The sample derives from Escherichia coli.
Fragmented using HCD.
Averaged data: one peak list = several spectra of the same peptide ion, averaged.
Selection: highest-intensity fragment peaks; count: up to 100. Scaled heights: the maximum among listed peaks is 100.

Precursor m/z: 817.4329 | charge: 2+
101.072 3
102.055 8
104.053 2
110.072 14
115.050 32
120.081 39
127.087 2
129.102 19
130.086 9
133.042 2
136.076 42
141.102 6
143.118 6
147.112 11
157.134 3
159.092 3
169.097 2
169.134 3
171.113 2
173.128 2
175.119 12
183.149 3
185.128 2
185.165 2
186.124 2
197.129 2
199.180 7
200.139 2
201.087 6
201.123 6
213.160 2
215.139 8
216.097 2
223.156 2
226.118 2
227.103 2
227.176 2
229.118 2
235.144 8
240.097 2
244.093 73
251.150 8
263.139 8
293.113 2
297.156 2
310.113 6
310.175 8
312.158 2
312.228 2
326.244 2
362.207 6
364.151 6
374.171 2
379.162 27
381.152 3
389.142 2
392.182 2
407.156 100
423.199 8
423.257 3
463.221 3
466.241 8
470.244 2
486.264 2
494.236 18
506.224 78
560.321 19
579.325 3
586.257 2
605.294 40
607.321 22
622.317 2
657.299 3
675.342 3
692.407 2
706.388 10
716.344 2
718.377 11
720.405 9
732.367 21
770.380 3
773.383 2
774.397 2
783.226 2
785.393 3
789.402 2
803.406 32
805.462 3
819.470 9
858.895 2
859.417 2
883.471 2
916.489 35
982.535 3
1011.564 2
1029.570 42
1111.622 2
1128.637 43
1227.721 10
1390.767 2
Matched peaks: 147.112 y1, 310.175 y2, 423.257 y3, 560.321 y4, 675.342 y5, 732.367 y6, 803.406 y7, 916.489 y8, 1029.570 y9, 1128.637 y10, 1227.721 y11, 1390.767 y12, 115.050 b1, 244.093 b2, 407.156 b3, 506.224 b4, 605.294 b5, 718.377 b6, 129.102 y1-H2O, 130.086 y1-NH3, 785.393 y7-H2O, 1011.564 y9-H2O, 1111.622 y10-NH3, 389.142 b3-H2O, 216.097 a2, 379.162 a3, 157.134 LA-CO internal, 185.128 LA internal, 185.165 VI-CO internal, 199.180 IL-CO internal, 213.160 VI internal, 223.156 HI-CO internal, 227.176 IL internal, 235.144 YV-CO internal, 251.150 HI internal, 263.139 YV internal, 293.113 EY internal, 310.113 GDH internal, 312.228 VVI internal, 326.244 VIL internal, 362.207 YVV internal, 374.171 EYV-H2O internal, 381.152 AGDH internal, 392.182 EYV internal, 423.199 GDHI internal, 102.055 imm. E, 110.072 imm. H, 136.076 imm. Y
Best hit: [+43.0058]-AEYVVILAGDHIYK
Estimated probability: 0.99
Other candidates: none found
Modifications: carbamylation on the N-terminus; Bonds covered: 13 of 13; Protein: Glucose-1-phosphate adenylyltransferase (glgC, P0A6V1); Residues the ladder does not order: none